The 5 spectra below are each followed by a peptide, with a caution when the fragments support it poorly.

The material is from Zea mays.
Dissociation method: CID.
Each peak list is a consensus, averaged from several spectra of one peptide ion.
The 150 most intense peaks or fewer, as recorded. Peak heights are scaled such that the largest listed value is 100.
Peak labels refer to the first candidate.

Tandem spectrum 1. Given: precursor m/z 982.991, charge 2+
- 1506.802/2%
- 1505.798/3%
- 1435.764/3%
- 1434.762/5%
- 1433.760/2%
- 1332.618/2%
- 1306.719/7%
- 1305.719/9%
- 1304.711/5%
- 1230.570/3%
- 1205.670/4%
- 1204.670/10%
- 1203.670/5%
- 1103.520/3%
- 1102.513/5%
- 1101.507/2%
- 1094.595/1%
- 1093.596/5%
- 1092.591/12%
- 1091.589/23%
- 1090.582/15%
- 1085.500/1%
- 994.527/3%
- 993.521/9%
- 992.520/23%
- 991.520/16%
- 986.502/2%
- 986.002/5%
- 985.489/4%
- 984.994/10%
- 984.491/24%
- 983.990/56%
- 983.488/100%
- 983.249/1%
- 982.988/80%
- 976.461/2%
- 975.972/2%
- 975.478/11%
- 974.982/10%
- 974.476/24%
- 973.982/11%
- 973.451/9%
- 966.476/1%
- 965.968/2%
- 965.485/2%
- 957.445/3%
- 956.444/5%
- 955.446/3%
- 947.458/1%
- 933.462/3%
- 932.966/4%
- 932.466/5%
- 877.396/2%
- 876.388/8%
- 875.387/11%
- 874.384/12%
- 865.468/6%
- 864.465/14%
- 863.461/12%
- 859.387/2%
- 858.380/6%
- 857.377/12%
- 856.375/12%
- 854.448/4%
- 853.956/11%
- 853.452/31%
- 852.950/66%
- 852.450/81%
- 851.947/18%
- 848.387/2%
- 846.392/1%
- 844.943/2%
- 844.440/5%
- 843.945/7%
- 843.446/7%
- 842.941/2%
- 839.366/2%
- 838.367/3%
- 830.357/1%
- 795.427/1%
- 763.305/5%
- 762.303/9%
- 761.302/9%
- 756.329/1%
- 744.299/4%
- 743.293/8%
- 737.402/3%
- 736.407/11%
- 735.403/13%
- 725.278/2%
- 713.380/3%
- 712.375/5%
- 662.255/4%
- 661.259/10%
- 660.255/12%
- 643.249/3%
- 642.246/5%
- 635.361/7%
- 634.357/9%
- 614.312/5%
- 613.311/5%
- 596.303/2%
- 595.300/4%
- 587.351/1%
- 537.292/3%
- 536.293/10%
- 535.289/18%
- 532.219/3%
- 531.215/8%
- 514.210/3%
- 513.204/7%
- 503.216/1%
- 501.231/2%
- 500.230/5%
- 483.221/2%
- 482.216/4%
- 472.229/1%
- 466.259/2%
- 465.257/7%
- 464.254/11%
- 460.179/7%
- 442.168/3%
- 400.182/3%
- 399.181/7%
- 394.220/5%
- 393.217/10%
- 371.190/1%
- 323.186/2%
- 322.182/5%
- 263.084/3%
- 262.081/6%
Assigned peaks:
262.08: b(2)
263.08: b(2) iso1
322.18: y(2)
323.19: y(2) iso1
393.22: y(3)
394.22: y(3) iso1
399.18: internal-PTAE
400.18: internal-PTAE iso1
442.17: b(4)-H2O
460.18: b(4)
464.25: y(4)
465.26: y(4) iso1
466.26: y(4) iso2
500.23: internal-PTAET
501.23: internal-PTAET iso1
503.22: a(5)
513.20: b(5)-H2O
514.21: b(5)-H2O iso1
531.22: b(5)
532.22: b(5) iso1
535.29: y(5)
536.29: y(5) iso1
537.29: y(5) iso2
613.31: internal-PTAETI
634.36: y(6)
635.36: y(6) iso1
642.25: b(6)-H2O
643.25: b(6)-H2O iso1
660.26: b(6)
661.26: b(6) iso1
662.26: b(6) iso2
735.40: y(7)
736.41: y(7) iso1
737.40: y(7) iso2
743.29: b(7)-H2O
744.30: b(7)-H2O iso1
761.30: b(7)
846.39: a(8)
852.45: y(16)++
852.95: y(16)++ iso1
853.45: y(16)++ iso2
853.96: y(16)++ iso3
856.38: b(8)-H2O
857.38: b(8)-H2O iso1
858.38: b(8)-H2O iso2
859.39: b(8)-H2O iso3
863.46: y(8)
874.38: b(8)
875.39: b(8) iso1
876.39: b(8) iso2
877.40: b(8) iso3
955.45: b(9)-H2O
973.45: b(9)
973.98: p-H2O++
974.48: p-NH3++
974.98: p-NH3++ iso1
975.48: p-NH3++ iso2
975.97: p-NH3++ iso3
982.99: p++
983.49: p++ iso1
983.99: p++ iso2
984.49: p++ iso3
Top hit: TC[Carbamidomethyl]PTAETIVQ[Deamidated]QTVAAAFR
Certainty: 60%
Competing matches: TC[Carbamidomethyl]PTAETIVQQ[Deamidated]TVAAAFR (prob. 40%)
The peaks do not settle the modification site.

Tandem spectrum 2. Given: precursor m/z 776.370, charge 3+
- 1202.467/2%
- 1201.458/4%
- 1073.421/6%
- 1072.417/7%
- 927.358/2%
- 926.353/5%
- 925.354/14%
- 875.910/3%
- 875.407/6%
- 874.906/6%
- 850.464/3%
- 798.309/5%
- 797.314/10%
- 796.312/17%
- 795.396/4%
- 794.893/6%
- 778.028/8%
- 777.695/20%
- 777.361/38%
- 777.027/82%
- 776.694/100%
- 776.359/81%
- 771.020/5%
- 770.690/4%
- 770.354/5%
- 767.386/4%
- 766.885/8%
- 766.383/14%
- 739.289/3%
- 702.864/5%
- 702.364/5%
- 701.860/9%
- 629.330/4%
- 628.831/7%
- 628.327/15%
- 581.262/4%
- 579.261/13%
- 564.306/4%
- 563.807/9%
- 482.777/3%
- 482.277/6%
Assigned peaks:
482.28: b(8)++
482.78: b(8)++ iso1
563.81: b(9)++
564.31: b(9)++ iso1
579.26: y(4)
628.33: b(10)++
628.83: b(10)++ iso1
629.33: b(10)++ iso2
701.86: b(11)++
702.36: b(11)++ iso1
702.86: b(11)++ iso2
739.29: y(5)
766.38: b(12)++
766.89: b(12)++ iso1
767.39: b(12)++ iso2
770.35: p-H2O+++
770.69: p-H2O+++ iso1
771.02: p-H2O+++ iso2
776.36: p+++
776.69: p+++ iso1
777.03: p+++ iso2
777.36: p+++ iso3
794.89: b(13)++
795.40: b(13)++ iso1
796.31: y(6)
797.31: y(6) iso1
798.31: y(6) iso2
850.46: b(7)
874.91: b(14)++
875.41: b(14)++ iso1
875.91: b(14)++ iso2
925.35: y(7)
926.35: y(7) iso1
927.36: y(7) iso2
1072.42: y(8)
1073.42: y(8) iso1
1201.46: y(9)
1202.47: y(9) iso1
Top hit: RPEKPIEIYEFEGC[Carbamidomethyl]PFC[Carbamidomethyl]R
Certainty: 90%

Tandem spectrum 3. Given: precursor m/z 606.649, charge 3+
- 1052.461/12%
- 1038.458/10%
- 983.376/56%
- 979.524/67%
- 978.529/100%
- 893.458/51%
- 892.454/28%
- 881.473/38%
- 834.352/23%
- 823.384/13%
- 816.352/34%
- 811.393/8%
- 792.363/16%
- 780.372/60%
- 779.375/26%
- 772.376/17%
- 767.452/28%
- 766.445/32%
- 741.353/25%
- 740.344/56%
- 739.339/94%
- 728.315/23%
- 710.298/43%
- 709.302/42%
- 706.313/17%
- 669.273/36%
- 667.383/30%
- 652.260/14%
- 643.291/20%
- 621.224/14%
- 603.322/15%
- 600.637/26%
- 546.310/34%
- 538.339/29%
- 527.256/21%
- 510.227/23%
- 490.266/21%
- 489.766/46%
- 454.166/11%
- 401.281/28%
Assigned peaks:
401.28: y(3)
454.17: b(4)-NH3
489.77: y(8)++
490.27: y(8)++ iso1
538.34: y(4)
546.31: y(9)++
600.64: p-H2O+++
667.38: y(5)
710.30: b(6)-NH3
766.45: y(6)
767.45: y(6) iso1
823.38: b(7)-NH3
881.47: y(7)
978.53: y(8)
979.52: y(8) iso1
1052.46: b(9)
Top hit: QPMNQQLPDVEHLLR
Certainty: 99%

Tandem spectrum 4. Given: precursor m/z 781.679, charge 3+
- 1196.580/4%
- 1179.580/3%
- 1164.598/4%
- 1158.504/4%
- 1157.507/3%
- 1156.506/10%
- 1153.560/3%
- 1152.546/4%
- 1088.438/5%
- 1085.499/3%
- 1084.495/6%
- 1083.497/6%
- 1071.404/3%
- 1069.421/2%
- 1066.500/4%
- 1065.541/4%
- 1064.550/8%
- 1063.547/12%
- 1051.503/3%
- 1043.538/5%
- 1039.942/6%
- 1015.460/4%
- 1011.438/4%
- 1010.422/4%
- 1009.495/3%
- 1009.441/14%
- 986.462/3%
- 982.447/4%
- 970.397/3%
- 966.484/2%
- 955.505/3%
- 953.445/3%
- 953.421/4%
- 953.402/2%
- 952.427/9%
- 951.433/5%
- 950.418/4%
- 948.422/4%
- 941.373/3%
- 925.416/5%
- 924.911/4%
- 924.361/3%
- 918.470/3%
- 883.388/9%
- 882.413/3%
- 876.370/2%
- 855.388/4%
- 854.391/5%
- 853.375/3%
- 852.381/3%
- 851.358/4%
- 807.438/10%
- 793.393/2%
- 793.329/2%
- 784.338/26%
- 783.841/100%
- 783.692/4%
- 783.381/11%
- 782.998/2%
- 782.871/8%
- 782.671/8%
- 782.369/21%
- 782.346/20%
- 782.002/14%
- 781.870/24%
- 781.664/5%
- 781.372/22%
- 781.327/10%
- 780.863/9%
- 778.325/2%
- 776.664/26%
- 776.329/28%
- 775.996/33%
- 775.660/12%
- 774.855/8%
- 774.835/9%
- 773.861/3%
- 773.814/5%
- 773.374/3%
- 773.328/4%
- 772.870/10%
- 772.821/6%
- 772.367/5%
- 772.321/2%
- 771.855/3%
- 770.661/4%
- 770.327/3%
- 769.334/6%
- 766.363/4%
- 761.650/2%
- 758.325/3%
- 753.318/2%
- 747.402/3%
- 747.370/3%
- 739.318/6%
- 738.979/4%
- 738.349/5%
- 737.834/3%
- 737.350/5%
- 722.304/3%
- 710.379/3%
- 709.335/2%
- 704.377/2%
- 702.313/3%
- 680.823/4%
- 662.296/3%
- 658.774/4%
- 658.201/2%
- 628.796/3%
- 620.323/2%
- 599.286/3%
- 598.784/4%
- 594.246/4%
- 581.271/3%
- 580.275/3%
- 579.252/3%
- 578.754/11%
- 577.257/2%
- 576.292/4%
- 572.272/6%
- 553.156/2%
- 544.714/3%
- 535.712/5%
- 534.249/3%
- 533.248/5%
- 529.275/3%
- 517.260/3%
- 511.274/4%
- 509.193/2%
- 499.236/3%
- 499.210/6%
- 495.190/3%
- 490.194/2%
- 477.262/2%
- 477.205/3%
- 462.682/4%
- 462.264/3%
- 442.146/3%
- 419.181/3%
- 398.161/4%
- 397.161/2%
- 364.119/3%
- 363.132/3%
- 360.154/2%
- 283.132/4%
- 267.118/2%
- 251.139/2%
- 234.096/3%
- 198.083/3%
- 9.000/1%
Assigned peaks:
363.13: b(3)-H2O
364.12: b(3)-NH3
398.16: internal-AYY
442.15: internal-DNPD
462.68: b(8)-NH3++
490.19: internal-NPDY
495.19: b(4)
535.71: b(9)-H2O++
544.71: b(9)++
572.27: y(4)
578.75: y(10)++
579.25: y(10)++ iso1
594.25: b(10)++
658.77: b(11)-H2O++
709.34: y(5)
737.35: y(13)++
738.98: y(19)+++
739.32: y(19)+++ iso1
766.36: y(6)
775.66: p-H2O+++
776.00: p-NH3+++
776.33: p-NH3+++ iso1
776.66: p-NH3+++ iso2
781.66: p+++
782.00: p+++ iso1
782.35: p+++ iso2
782.67: p+++ iso3
876.37: y(15)++
924.36: b(8)-NH3
924.91: y(16)++
925.42: y(16)++ iso1
941.37: b(8)
952.43: y(8)
953.42: y(8) iso1
953.45: y(8) iso1
1009.44: y(9)
1071.40: b(9)-NH3
1088.44: b(9)
1156.51: y(10)
1157.51: y(10) iso1
1158.50: y(10) iso2
Top hit: QHDNPDYAFVFGGEGHAYYR
Certainty: 99%

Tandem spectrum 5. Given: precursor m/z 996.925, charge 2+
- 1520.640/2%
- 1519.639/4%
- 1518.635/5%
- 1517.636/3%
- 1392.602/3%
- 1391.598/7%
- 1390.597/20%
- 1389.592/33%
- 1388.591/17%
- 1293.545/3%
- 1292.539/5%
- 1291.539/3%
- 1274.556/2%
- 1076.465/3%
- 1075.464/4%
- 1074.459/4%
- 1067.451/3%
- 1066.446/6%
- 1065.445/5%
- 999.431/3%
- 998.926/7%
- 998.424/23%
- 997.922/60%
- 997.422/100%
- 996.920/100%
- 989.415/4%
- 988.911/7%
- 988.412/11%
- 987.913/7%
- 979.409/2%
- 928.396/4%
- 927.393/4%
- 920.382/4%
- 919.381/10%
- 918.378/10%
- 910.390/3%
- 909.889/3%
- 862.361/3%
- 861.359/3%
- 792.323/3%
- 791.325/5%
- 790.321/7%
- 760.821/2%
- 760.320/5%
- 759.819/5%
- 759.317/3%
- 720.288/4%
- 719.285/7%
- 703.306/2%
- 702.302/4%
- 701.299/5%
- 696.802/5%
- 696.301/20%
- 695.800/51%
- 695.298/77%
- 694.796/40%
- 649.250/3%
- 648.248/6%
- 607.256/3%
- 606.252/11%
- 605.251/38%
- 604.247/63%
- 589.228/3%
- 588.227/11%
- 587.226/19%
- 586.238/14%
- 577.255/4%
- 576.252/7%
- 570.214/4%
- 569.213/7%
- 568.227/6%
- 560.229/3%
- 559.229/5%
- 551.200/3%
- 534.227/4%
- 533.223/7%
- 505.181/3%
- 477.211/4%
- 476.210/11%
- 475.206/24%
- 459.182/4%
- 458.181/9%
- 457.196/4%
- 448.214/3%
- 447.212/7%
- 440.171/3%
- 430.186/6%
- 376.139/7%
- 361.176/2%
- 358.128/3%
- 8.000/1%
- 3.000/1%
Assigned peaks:
361.18: y(3)
458.18: b(5)-H2O
459.18: b(5)-H2O iso1
533.22: y(5)
534.23: y(5) iso1
587.23: b(6)-H2O
588.23: b(6)-H2O iso1
589.23: b(6)-H2O iso2
648.25: y(6)
649.25: y(6) iso1
694.80: y(14)++
719.29: y(7)
720.29: y(7) iso1
759.32: y(15)++
790.32: y(8)
791.33: y(8) iso1
792.32: y(8) iso2
861.36: y(9)
862.36: y(9) iso1
909.89: y(18)++
910.39: y(18)++ iso1
918.38: y(10)
919.38: y(10) iso1
920.38: y(10) iso2
987.91: p-H2O++
988.41: p-H2O++ iso1
988.91: p-H2O++ iso2
989.42: p-H2O++ iso3
996.92: p++
997.42: p++ iso1
997.92: p++ iso2
998.42: p++ iso3
1065.45: y(11)
1066.45: y(11) iso1
1067.45: y(11) iso2
1291.54: y(13)
1292.54: y(13) iso1
1293.55: y(13) iso2
1388.59: y(14)
Top hit: SSSN[Deamidated]VEPPEFGAAADGDADR
Certainty: 99%